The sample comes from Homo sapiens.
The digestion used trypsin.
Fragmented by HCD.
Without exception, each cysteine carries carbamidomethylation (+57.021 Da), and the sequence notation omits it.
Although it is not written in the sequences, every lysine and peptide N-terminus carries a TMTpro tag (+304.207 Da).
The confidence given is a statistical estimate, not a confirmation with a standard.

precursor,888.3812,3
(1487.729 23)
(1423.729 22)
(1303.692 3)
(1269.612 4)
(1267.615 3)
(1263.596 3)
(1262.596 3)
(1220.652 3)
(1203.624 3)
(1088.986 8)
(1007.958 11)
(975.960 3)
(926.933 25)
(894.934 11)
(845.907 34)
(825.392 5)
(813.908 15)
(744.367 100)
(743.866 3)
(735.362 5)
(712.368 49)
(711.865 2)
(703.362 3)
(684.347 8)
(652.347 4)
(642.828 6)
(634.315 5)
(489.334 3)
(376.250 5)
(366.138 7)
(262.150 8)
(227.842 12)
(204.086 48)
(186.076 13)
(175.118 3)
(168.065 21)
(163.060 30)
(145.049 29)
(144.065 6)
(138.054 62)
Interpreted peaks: 175.12: y1, 262.15: y2, 376.25: b1, 489.33: b2, 138.05: oxonium HexNAc fragment, 144.07: oxonium HexNAc fragment, 168.07: oxonium HexNAc-2H2O, 186.08: oxonium HexNAc-H2O, 204.09: oxonium HexNAc, 366.14: oxonium HexHexNAc, 642.83: Y0²⁺, 744.37: Y1²⁺, 845.91: Y2²⁺, 926.93: Y3²⁺, 1007.96: Y4²⁺, 1088.99: Y5²⁺, 1487.73: Y1
Assignment: ALM[Oxidation]N[Glycan:HexNAc2Hex6]GSESR (highly likely)
Formula: C97[13C]7H176N16[15N]2O59S
Matched intensity: 63%
Bonds covered: 4 of 8
Observed mass: 2662.122 Da